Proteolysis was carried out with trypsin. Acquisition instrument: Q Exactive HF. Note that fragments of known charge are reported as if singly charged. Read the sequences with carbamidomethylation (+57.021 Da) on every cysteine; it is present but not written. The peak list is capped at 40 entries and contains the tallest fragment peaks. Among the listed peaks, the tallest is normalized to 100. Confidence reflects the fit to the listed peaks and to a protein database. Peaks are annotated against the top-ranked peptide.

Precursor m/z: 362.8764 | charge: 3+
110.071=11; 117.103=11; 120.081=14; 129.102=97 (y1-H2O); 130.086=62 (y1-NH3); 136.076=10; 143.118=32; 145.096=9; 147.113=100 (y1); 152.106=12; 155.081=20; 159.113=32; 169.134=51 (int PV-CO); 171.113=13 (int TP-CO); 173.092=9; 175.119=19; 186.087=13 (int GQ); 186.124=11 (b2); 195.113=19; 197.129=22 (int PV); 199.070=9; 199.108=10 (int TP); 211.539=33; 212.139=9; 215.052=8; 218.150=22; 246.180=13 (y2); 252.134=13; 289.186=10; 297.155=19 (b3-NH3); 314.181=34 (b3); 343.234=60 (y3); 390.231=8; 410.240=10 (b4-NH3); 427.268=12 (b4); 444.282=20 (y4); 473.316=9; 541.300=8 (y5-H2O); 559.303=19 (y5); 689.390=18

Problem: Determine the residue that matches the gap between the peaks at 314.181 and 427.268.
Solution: Taking the difference yields 113.087, in agreement with leucine or isoleucine (L/I), residue mass 113.084.

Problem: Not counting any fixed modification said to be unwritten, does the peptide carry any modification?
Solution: None to report.

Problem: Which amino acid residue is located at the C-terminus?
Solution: That is lysine (K).

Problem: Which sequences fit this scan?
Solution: KGQLTDTPVK [high]

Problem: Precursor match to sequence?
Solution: Expected m/z 362.8766; deviation -0.6 ppm.

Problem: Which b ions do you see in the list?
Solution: b2, b3 and b4.

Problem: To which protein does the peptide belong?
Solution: peptidylprolyl isomerase (H16_A1514, Q0KBH5), residues 198 to 207.